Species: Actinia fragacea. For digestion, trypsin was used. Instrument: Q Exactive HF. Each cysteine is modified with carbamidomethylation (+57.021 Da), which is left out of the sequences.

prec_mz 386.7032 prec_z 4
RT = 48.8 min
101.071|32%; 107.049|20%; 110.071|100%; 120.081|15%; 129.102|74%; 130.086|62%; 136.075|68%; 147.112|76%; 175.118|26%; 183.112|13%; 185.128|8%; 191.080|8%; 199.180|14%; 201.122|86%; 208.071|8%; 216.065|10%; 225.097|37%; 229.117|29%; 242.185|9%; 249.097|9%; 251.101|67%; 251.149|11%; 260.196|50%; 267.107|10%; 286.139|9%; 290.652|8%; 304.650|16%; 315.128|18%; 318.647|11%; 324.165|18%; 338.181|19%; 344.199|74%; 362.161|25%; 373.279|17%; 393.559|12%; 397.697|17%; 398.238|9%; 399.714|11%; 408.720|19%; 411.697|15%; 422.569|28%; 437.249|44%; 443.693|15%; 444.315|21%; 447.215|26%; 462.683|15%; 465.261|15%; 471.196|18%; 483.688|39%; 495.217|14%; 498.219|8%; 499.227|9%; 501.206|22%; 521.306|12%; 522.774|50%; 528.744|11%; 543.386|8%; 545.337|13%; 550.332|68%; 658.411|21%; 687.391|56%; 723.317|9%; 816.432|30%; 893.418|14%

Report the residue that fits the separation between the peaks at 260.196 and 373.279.
The gap is 113.083, which matches leucine or isoleucine (L/I), residue mass 113.084.

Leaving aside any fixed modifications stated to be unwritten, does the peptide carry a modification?
No reportable modification.

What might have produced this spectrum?
DYSHVFHDVALLK 0.99

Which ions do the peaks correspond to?
147.11 -> y1 +K | 260.20 -> y2 +L | 373.28 -> y3 +L | 444.32 -> y4 +A | 543.39 -> y5 +V | 658.41 -> y6 +D | 398.24 -> y7++ +H | 521.31 -> y9++ +VF | 393.56 -> y10+++ +H | 422.57 -> y11+++ +S | 443.69 -> b7++ | 501.21 -> b8++ +D | 129.10 -> y1-H2O | 130.09 -> y1-NH3 | 242.19 -> y2-H2O | 251.10 -> a2 | 286.14 -> DVA internal | 324.17 -> SHV internal | 499.23 -> VFHD internal | 110.07 -> immonium H | 120.08 -> immonium F | 136.08 -> immonium Y

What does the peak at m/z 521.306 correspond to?
Identity of m/z 521.306: y9++ - the last 9 residues (VFHDVALLK), charge 2+.

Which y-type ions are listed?
y1, y2, y3, y4, y5, y6, y7, y9, y10 and y11.